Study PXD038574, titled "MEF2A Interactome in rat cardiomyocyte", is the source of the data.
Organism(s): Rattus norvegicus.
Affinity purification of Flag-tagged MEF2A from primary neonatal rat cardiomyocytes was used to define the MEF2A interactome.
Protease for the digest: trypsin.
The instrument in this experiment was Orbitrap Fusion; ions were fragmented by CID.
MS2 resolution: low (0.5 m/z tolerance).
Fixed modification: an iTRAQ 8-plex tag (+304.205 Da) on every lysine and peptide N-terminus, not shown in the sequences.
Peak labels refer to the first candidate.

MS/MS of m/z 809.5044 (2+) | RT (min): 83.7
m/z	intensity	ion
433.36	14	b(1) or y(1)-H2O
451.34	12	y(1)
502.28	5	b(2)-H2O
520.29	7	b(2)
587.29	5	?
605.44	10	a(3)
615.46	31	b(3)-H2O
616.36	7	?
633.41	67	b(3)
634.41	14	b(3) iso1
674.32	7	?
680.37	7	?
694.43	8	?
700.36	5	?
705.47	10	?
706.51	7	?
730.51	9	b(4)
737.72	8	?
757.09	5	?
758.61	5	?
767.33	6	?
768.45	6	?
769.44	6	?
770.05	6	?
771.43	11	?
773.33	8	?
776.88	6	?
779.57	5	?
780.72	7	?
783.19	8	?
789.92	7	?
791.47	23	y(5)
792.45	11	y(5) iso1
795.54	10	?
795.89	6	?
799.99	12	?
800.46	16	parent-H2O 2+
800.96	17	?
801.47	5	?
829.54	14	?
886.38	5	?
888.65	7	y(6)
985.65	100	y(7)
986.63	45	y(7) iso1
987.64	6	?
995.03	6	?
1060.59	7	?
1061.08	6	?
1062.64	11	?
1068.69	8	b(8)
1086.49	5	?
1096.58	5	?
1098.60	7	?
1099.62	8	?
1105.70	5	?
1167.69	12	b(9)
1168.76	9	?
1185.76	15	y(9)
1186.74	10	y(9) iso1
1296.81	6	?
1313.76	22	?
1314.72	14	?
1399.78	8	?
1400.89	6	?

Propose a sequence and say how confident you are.
QSLPPGLAVK (high, 99%)

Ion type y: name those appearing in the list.
y1, y5, y6, y7 and y9.